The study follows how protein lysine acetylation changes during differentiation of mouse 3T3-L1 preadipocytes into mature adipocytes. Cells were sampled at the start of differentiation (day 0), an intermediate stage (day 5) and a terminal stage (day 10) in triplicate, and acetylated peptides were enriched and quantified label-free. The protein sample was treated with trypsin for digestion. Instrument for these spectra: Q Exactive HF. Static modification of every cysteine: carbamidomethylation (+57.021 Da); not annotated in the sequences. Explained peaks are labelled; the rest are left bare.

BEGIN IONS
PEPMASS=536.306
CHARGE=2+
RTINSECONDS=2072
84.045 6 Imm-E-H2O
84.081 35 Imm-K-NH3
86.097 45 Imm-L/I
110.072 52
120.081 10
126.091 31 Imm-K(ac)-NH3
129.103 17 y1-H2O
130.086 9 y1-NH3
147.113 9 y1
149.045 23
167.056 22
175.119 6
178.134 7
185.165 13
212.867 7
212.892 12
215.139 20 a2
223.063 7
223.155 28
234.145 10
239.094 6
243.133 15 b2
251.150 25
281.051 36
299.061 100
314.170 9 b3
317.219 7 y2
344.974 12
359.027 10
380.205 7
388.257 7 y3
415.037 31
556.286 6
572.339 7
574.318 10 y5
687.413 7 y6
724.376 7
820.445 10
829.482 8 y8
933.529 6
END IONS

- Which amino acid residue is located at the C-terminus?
  Lysine, written K.

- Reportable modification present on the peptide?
  Yes, the peptide bears acetylation on K9.

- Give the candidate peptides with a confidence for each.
  LEAALGEAK[Acetyl]K
Match probability: 0.99
Next best: none close